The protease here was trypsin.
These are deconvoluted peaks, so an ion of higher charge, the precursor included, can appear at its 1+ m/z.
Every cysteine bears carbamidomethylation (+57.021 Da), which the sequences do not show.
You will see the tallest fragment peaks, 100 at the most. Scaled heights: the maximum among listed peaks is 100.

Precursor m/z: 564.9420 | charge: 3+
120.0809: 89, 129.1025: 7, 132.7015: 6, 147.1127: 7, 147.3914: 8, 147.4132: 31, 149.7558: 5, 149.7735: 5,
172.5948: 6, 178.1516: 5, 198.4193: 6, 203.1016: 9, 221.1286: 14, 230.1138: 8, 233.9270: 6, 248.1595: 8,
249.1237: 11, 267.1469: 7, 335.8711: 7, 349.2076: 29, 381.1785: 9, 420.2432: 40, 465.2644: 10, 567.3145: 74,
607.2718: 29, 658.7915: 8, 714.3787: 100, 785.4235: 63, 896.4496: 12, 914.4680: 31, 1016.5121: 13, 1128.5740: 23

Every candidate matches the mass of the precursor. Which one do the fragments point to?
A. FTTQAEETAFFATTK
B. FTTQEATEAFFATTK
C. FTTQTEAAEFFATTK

Option B, FTTQEATEAFFATTK.

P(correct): 99%
Explained peaks:
imm(F)	120.0809
y1-H2O	129.1025
y1	147.1127
internal TT	203.1016
a2	221.1286
internal TQ	230.1138
y2	248.1595
b2	249.1237
y3	349.2076
y4	420.2432
y5	567.3145
b5	607.2718
y6	714.3787
y7	785.4235
y8-H2O	896.4496
y8	914.4680